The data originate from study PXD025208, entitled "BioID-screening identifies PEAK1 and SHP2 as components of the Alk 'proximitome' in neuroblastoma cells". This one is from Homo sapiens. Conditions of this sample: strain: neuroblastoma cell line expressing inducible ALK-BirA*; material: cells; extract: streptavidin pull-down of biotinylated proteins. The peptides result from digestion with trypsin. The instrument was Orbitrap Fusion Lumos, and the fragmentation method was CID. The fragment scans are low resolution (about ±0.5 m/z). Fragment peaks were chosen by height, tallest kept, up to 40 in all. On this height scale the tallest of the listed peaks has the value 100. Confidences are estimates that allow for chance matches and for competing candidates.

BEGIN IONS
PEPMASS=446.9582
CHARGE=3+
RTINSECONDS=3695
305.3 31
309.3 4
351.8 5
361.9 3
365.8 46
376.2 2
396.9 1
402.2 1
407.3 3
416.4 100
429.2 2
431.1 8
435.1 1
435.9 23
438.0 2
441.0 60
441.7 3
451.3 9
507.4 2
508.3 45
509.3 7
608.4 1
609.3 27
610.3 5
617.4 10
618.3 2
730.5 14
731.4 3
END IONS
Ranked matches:
1. [TMTpro]-IQAITGK[TMTpro] | firm
Molecular formula: C48[13C]14H109N11[15N]4O16 | Error: -0.0 ppm | Bond coverage: 4 of 6 | Observed mass: 1337.853 Da
Ions assigned: 305.3 y3^2, 361.9 y4^2, 365.8 b4^2, 407.3 b5-H2O^2, 416.4 b5^2, 435.9 b6-H2O^2, 441.0 parent-H2O^3, 451.3 y1, 508.3 y2, 509.3 y2 isotope, 609.3 y3, 610.3 y3 isotope, 617.4 b3, 618.3 b3 isotope, 730.5 b4, 731.4 b4 isotope